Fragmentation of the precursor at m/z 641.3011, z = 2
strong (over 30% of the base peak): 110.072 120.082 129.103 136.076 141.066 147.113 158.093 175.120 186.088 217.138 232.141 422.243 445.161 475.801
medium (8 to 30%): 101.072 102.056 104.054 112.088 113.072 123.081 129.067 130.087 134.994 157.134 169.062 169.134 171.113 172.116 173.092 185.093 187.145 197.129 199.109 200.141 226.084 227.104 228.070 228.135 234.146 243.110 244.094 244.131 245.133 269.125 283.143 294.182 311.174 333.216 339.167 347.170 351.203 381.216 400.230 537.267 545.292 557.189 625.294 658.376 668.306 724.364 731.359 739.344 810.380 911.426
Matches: {"NAGQTAAMDAGFK": "99%"}
Mods: none
Calculated mass: 1280.5819 Da
Cleavages seen: 11 of 12
Observed mass: 1280.588 Da
Residues whose order the peaks leave open: N1-A2
Peak identities:
imm(Q)	101.072
imm(M)	104.054
imm(F)	120.082
y1-H2O	129.103
y1-NH3	130.087
y1	147.113
a2	158.093
b2-NH3	169.062
b2	186.088
b3-NH3	226.084
b3	243.110
internal-DAG	244.094
internal-TAA	244.131
y2	294.182
y3	351.203
y4	422.243
y5	537.267
y6	668.306
y7	739.344
y8	810.380
y9	911.426

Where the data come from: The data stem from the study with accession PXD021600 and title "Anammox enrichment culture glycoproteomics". Organisms in this study: Candidatus Kuenenia stuttgartensis and Candidatus Brocadia sapporoensis. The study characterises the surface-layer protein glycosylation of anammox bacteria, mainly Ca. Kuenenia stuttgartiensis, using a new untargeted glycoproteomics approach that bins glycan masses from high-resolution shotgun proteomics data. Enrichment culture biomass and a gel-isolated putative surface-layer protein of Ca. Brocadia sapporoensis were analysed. Sample conditions: material: enrichment culture biomass. For digestion, trypsin was used. The mass spectrometer used was Q Exactive, with HCD as the fragmentation method.